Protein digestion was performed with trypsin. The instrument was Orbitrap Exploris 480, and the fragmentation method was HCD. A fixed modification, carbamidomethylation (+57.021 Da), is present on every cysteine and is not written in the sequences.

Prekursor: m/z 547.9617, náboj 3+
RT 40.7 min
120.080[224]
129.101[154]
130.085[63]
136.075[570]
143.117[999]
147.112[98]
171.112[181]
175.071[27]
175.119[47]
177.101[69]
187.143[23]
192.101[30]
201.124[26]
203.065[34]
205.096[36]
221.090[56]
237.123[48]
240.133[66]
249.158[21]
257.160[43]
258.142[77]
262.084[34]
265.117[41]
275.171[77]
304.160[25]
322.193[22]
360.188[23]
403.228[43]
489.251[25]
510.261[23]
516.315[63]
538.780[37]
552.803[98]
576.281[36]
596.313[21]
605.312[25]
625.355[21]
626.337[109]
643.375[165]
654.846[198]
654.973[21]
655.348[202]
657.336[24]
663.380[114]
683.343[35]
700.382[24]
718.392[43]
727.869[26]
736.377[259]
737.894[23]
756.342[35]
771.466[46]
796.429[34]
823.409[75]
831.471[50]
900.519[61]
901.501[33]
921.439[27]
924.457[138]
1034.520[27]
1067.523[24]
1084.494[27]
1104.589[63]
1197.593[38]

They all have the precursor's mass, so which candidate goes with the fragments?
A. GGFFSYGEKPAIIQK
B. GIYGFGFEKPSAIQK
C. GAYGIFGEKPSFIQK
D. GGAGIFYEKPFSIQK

B: GIYGFGFEKPSAIQK. b and y ions matched to peaks: 2 for A, 12 for B, 2 for C and 3 for D.

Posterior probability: 0.99
Peaks accounted for: {"y1 +K": 147.112, "y2 +Q": 275.171, "y6": 643.375, "y6^2": 322.193, "y7 +K": 771.466, "y8 +E": 900.519, "y10 +GF": 1104.589, "y10^2": 552.803, "y11^2 +F": 626.337, "y12^2 +G": 654.846, "y13^2 +Y": 736.377, "b2 +GI": 171.112, "y1-18": 129.101, "y1-17": 130.085, "y2-18": 257.160, "y2-17": 258.142, "y6-18": 625.355, "y13-17^2": 727.869, "a2": 143.117, "internal GF-28": 177.101, "internal GF": 205.096, "internal YG": 221.090, "Imm-F": 120.080, "Imm-Y": 136.075, "y12^2+i": 655.348}